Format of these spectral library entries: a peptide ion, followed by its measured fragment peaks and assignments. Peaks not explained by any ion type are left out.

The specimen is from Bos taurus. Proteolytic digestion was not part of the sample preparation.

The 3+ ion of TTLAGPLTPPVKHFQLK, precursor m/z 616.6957
mz: 129.102 | ab: 60 | ann: y1-H2O; mz: 130.086 | ab: 59 | ann: y1-NH3; mz: 157.133 | ab: 21 | ann: int. LA-CO; mz: 175.107 | ab: 129 | ann: a2
mz: 185.092 | ab: 81 | ann: b2-H2O; mz: 185.128 | ab: 25 | ann: int. LA; mz: 187.144 | ab: 28 | ann: int. TL-CO; mz: 203.102 | ab: 166 | ann: b2
mz: 215.139 | ab: 22 | ann: int. TL; mz: 268.165 | ab: 26 | ann: y4^2+; mz: 294.180 | ab: 15 | ann: int. PPV; mz: 298.175 | ab: 186 | ann: b3-H2O
mz: 312.191 | ab: 24 | ann: int. PLT; mz: 316.186 | ab: 58 | ann: b3; mz: 369.212 | ab: 62 | ann: b4-H2O; mz: 387.223 | ab: 34 | ann: b4
mz: 426.235 | ab: 20 | ann: b5-H2O; mz: 535.323 | ab: 49 | ann: y4; mz: 672.381 | ab: 39 | ann: y5; mz: 800.475 | ab: 18 | ann: y6
mz: 996.594 | ab: 97 | ann: y8; mz: 1093.648 | ab: 999 | ann: y9; mz: 1194.695 | ab: 206 | ann: y10; mz: 1307.779 | ab: 42 | ann: y11
mz: 1404.833 | ab: 481 | ann: y12; mz: 1443.845 | ab: 81 | ann: y13-H2O; mz: 1461.854 | ab: 955 | ann: y13; mz: 1514.884 | ab: 60 | ann: y14-H2O
mz: 1532.890 | ab: 838 | ann: y14; mz: 1627.965 | ab: 50 | ann: y15-H2O; mz: 1645.974 | ab: 723 | ann: y15; mz: 1747.026 | ab: 59 | ann: y16
Certainty: firm, 99%

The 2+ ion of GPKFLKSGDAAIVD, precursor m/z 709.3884
mz: 120.080 | ab: 11 | ann: imm. F; mz: 127.086 | ab: 21 | ann: a2; mz: 155.081 | ab: 27 | ann: b2; mz: 185.164 | ab: 19 | ann: int. IV-CO
mz: 213.159 | ab: 32 | ann: int. IV; mz: 226.154 | ab: 15 | ann: int. PK; mz: 233.112 | ab: 121 | ann: y2; mz: 260.087 | ab: 10 | ann: int. SGD
mz: 283.176 | ab: 40 | ann: b3; mz: 331.124 | ab: 10 | ann: int. SGDA; mz: 346.196 | ab: 13 | ann: y3; mz: 430.243 | ab: 45 | ann: b4
mz: 515.333 | ab: 13 | ann: a5; mz: 543.327 | ab: 135 | ann: b5; mz: 671.422 | ab: 52 | ann: b6; mz: 758.458 | ab: 13 | ann: b7
mz: 875.440 | ab: 25 | ann: y9; mz: 930.501 | ab: 54 | ann: b9; mz: 983.526 | ab: 28 | ann: b10-H2O; mz: 988.528 | ab: 32 | ann: y10
mz: 1001.539 | ab: 132 | ann: b10; mz: 1044.576 | ab: 140 | ann: a11; mz: 1054.566 | ab: 89 | ann: b11-H2O; mz: 1072.575 | ab: 968 | ann: b11
mz: 1135.596 | ab: 40 | ann: y11; mz: 1157.662 | ab: 377 | ann: a12; mz: 1167.650 | ab: 62 | ann: b12-H2O; mz: 1185.658 | ab: 999 | ann: b12
mz: 1256.732 | ab: 82 | ann: a13; mz: 1263.691 | ab: 14 | ann: y12; mz: 1266.714 | ab: 11 | ann: b13-H2O; mz: 1284.726 | ab: 167 | ann: b13
mz: 1417.764 | ab: 210 | ann: precursor
Certainty: firm, 99%

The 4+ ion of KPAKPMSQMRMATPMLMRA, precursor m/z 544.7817
mz: 141.102 | ab: 25 | ann: int. PA-CO; mz: 169.097 | ab: 27 | ann: int. PA; mz: 200.139 | ab: 40 | ann: int. AK; mz: 226.154 | ab: 11 | ann: b2
mz: 297.191 | ab: 39 | ann: b3; mz: 377.195 | ab: 48 | ann: y3; mz: 425.286 | ab: 15 | ann: b4; mz: 490.279 | ab: 140 | ann: y4
mz: 621.319 | ab: 109 | ann: y5; mz: 718.372 | ab: 199 | ann: y6; mz: 718.850 | ab: 22 | ann: y12^2+; mz: 867.407 | ab: 13 | ann: y15-H2O^2+
mz: 1286.639 | ab: 19 | ann: b11; mz: 1308.636 | ab: 29 | ann: y11; mz: 1340.661 | ab: 36 | ann: b12-NH3; mz: 1357.686 | ab: 52 | ann: b12
mz: 1430.739 | ab: 33 | ann: a13; mz: 1440.714 | ab: 102 | ann: b13-H2O; mz: 1458.732 | ab: 204 | ann: b13; mz: 1523.728 | ab: 148 | ann: y13
mz: 1654.765 | ab: 70 | ann: y14; mz: 1686.821 | ab: 26 | ann: b15; mz: 1734.800 | ab: 59 | ann: y15-NH3; mz: 1751.818 | ab: 999 | ann: y15
mz: 1862.892 | ab: 27 | ann: y16-NH3; mz: 1879.914 | ab: 162 | ann: y16; mz: 1950.951 | ab: 121 | ann: y17; mz: 2048.002 | ab: 142 | ann: y18
Certainty: firm, 99%